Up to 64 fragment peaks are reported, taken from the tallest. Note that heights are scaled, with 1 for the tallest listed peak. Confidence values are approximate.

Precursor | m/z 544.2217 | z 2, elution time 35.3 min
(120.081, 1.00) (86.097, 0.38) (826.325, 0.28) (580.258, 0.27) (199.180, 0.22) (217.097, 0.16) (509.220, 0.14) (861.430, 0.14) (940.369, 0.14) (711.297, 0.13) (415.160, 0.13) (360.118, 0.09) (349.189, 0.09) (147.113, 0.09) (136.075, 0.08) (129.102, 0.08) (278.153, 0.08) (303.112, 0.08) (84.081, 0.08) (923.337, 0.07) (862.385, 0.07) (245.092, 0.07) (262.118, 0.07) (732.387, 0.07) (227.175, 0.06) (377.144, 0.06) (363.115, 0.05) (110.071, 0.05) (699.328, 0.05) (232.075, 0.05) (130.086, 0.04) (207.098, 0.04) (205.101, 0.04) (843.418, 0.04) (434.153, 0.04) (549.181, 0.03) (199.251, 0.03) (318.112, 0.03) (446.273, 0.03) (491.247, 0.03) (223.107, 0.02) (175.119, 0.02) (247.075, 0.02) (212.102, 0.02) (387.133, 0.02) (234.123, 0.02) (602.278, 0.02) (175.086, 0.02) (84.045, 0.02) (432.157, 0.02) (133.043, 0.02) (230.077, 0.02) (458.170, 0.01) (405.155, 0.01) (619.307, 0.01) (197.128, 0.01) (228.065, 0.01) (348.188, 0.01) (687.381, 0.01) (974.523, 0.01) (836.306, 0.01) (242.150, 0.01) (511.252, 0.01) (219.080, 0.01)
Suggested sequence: FNDMAC(cam)AMK, probability 0.99
Modifications: carbamidomethylation on C6; Molecular formula: C44H70N12O14S3; Monoisotopic mass: 1086.4297 Da; Precursor mass error: -0.7 ppm; Matched intensity: 61%; From protein: 14-3-3 protein, putative (G4LWW0); Protein positions: 31-39; Taxon: Schistosoma mansoni
Marked peaks: 84.081: imm K-NH3, 120.081: imm F, 129.102: y1-H2O, 130.086: y1-NH3, 133.043: imm C(cam), 147.113: y1, 219.080: internal DM-CO, 230.077: internal ND, 232.075: internal AC(cam), 234.123: a2, 245.092: b2-NH3, 247.075: internal DM, 262.118: b2, 278.153: y2, 303.112: internal AC(cam)A, 318.112: internal DMA, 349.189: y3, 360.118: b3-NH3, 363.115: internal MAC(cam), 377.144: b3, 405.155: y7-NH3²⁺, 432.157: internal NDMA, 434.153: internal MAC(cam)A, 509.220: y4, 580.258: y5, 711.297: y6, 826.325: y7, 940.369: y8

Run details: The sample analysed here came from Schistosoma mansoni. The sample: material: esophageal fragment of adult worm; time: adult, 45 days after mouse infection. Proteolysis: trypsin. Note that the instrument was Q Exactive HF.